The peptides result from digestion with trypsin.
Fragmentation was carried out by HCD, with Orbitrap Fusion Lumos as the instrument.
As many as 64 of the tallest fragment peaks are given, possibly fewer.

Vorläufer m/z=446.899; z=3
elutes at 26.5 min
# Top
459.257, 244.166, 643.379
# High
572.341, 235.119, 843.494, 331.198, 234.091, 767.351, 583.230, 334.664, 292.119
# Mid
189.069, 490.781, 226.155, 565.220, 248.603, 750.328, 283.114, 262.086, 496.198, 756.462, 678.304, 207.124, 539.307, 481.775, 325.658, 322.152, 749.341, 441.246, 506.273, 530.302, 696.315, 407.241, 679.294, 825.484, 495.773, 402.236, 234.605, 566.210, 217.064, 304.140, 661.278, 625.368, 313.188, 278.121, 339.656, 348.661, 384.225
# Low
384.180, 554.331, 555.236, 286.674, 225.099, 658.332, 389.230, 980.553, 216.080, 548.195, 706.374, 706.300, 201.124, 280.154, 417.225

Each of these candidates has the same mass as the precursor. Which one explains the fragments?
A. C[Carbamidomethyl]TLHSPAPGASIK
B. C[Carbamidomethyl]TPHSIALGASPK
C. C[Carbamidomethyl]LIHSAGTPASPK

Choice B (C[Carbamidomethyl]TPHSIALGASPK).

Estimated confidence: 99%
Peaks accounted for: 244.166 y2, 331.198 y3, 402.236 y4, 459.257 y5, 572.341 y6, 286.674 y6(2+), 643.379 y7, 756.462 y8, 843.494 y9, 980.553 y10, 490.781 y10(2+), 539.307 y11(2+), 262.086 b2, 496.198 b4, 248.603 b4(2+), 583.230 b5, 292.119 b5(2+), 696.315 b6, 348.661 b6(2+), 767.351 b7, 384.180 b7(2+), 226.155 y2-H2O, 313.188 y3-H2O, 384.225 y4-H2O, 441.246 y5-H2O, 554.331 y6-H2O, 625.368 y7-H2O, 825.484 y9-H2O, 481.775 y10-H2O(2+), 530.302 y11-H2O(2+), 565.220 b5-H2O, 283.114 b5-H2O(2+), 678.304 b6-H2O, 339.656 b6-H2O(2+), 749.341 b7-H2O, 234.091 a2, 555.236 a5, 201.124 int SI, 207.124 int PH-CO, 225.099 int HS, 235.119 int PH, 304.140 int PHS-H2O, 322.152 int PHS, 506.273 int PHSIA